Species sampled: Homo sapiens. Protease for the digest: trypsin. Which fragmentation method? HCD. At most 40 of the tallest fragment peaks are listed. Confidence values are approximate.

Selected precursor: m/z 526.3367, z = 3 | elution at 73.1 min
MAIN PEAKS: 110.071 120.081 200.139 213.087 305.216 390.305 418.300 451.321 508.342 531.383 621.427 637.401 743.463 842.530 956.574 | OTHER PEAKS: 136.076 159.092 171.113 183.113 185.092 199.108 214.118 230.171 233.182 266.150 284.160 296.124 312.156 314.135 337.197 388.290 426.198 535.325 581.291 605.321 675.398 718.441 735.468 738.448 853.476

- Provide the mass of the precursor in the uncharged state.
  Neutral mass: 1575.988 Da; formula: (m/z − 1.00728) × 3.

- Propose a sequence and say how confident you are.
  [TMTpro]-ILPDVNLGK[TMTpro] (almost certain, 99%)

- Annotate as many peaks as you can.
  171.113 internal LG, 185.092 internal PD-CO, 213.087 internal PD, 214.118 internal VN, 305.216 whole tag, 312.156 internal PDV, 390.305 a1, 418.300 b1, 426.198 internal PDVN, 451.321 y1, 508.342 y2, 531.383 b2, 621.427 y3, 718.441 y4-NH3, 735.468 y4, 743.463 b4, 842.530 b5, 956.574 b6

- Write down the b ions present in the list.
  b1, b2, b4, b5 and b6.

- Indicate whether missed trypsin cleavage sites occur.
  No.

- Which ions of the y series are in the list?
  y1, y2, y3 and y4.

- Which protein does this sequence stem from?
  Sorting nexin-14 (SNX14, Q9Y5W7), residues 696 to 704.